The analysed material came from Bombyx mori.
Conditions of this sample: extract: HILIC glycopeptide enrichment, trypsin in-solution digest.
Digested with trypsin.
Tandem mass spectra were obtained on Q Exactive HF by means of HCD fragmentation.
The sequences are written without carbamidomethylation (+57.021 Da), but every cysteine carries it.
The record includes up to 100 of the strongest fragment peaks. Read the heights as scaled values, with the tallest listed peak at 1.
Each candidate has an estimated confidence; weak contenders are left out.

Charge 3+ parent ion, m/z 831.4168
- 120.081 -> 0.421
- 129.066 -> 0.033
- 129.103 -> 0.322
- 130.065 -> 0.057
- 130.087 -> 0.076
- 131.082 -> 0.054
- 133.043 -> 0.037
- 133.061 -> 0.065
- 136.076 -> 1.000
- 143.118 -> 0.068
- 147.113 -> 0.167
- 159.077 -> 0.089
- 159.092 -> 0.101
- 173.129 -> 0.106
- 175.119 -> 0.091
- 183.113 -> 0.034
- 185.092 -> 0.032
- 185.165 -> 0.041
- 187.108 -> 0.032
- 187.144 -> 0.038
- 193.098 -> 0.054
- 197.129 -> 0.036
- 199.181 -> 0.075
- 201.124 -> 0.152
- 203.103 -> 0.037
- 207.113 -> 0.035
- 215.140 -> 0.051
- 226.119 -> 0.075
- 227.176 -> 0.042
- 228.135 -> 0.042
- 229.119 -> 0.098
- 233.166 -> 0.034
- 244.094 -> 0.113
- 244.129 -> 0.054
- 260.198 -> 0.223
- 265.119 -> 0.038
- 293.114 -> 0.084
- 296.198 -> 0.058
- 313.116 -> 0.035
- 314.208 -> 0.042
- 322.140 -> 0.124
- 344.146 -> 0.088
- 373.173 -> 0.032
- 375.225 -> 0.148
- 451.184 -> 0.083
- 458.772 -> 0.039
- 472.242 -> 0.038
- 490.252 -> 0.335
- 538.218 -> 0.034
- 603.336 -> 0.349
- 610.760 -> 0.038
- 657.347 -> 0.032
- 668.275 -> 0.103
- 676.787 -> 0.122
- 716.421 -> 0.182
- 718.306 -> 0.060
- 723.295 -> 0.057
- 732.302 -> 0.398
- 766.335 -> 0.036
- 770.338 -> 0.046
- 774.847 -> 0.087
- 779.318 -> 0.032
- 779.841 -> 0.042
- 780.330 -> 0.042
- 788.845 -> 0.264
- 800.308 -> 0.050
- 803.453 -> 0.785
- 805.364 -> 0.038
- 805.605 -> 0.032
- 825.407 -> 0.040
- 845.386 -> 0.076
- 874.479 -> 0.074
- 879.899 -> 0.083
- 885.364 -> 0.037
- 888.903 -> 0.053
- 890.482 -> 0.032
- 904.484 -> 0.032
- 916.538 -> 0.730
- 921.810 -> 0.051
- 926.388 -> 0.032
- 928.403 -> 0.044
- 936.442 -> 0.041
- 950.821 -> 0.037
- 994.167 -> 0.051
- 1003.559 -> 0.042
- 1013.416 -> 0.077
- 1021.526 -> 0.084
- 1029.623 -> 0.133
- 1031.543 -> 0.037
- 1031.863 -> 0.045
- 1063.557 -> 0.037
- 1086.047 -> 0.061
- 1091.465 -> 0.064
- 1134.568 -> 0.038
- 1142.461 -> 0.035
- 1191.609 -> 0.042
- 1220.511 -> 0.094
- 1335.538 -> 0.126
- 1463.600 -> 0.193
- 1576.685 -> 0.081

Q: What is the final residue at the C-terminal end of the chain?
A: The residue is lysine (K).

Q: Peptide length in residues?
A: 21 amino acid residues.

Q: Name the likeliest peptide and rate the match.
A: TGYESFDKYEDQIISIIN[+0.9840]DLK
How sure: 99%

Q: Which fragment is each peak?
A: 136.08 -> imm Y, 803.45 -> y(7), 916.54 -> y(8), 120.08 -> imm F, 732.30 -> b(12)++, 603.34 -> y(5), 490.25 -> y(4), 129.10 -> y(1)-H2O, 788.85 -> b(13)++, 260.20 -> y(2), 1463.60 -> b(12), 716.42 -> y(6), 147.11 -> y(1), 201.12 -> internal-IS, 375.23 -> y(3), 1029.62 -> y(9), 1335.54 -> b(11), 322.14 -> b(3), 244.09 -> internal-DQ, 173.13 -> internal-IS-CO, 668.28 -> b(11)++, 229.12 -> internal-IN[+0.9840], 1220.51 -> b(10), 159.08 -> b(2), 344.15 -> internal-IN[+0.9840]D, 1021.53 -> y(17)++, 293.11 -> internal-YE, 879.90 -> b(15)-H2O++, 451.18 -> b(4), 1576.69 -> b(13), 845.39 -> b(14)++, 130.09 -> y(1)-NH3, 199.18 -> internal-II-CO, 1091.47 -> b(9), 1086.05 -> y(18)++, 296.20 -> internal-IIS-H2O, 723.30 -> b(12)-H2O++, 131.08 -> a(2), 244.13 -> internal-DK, 888.90 -> b(15)++, 800.31 -> b(7), 928.40 -> b(8), 780.33 -> b(13)-NH3++, 779.84 -> b(13)-H2O++, 314.21 -> internal-IIS, 227.18 -> internal-II, 936.44 -> b(16)-H2O++, 825.41 -> p-H2O+++, 458.77 -> y(8)++, 265.12 -> internal-YE-CO, 610.76 -> b(10)++, 472.24 -> y(4)-H2O, 183.11 -> internal-IS-H2O, 538.22 -> b(5)

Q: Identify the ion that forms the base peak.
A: The m/z 136.076 peak is imm Y, meaning the immonium ion of tyrosine.

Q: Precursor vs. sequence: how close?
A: The m/z calculates to 831.4075, so the error is +11.2 ppm.